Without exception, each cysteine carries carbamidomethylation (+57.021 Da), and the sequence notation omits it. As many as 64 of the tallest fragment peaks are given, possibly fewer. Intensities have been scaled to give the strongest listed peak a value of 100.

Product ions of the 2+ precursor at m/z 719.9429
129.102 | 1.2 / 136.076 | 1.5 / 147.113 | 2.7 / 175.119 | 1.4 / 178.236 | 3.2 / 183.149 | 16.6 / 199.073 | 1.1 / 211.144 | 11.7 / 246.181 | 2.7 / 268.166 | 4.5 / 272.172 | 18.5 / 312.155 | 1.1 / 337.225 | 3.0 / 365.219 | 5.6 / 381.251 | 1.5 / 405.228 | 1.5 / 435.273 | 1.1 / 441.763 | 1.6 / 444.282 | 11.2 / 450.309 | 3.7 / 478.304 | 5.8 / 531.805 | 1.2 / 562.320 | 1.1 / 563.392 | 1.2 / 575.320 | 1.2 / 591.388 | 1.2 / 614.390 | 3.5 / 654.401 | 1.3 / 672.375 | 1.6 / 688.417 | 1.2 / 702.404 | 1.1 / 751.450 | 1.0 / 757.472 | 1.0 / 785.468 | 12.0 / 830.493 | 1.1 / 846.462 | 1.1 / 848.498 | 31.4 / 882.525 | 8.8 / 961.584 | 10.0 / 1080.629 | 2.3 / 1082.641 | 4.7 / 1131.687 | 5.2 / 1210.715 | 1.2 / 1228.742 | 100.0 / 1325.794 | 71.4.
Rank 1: LPPGILPHGLPTVK
Reliability: 99%
Also possible: none found
Chemical formula: C69H115N17O16; Theoretical neutral mass: 1437.8708 Da; Error: +0.3 ppm; Cleavages seen: 12 of 13; Order not fixed by the main ion series: P11-T12
Annotated peaks: 129.102 -> y1-H2O, 147.113 -> y1, 183.149 -> a2, 211.144 -> b2, 246.181 -> y2, 268.166 -> int(PGI), 337.225 -> a4, 365.219 -> b4, 381.251 -> int(PGIL), 405.228 -> int(LPHG), 441.763 -> b9++, 444.282 -> y4, 450.309 -> a5, 478.304 -> b5, 563.392 -> a6, 591.388 -> b6, 614.390 -> y6, 654.401 -> y13-H2O++, 751.450 -> y7, 830.493 -> y8-H2O, 848.498 -> y8, 882.525 -> b9, 961.584 -> y9, 1131.687 -> y11, 1228.742 -> y12, 1325.794 -> y13

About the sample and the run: Species listed for the study: Spodoptera frugiperda and Trichoplusia ni. Sample conditions: strain: High Five; material: cells; extract: tryptic peptides, high pH reversed-phase prefractionated; method: MaxQuant Andromeda peak list, HCD FTMS. Peptides were generated by digestion with trypsin. The peak lists were processed by MaxQuant, which moves fragments of known charge to their 1+ m/z.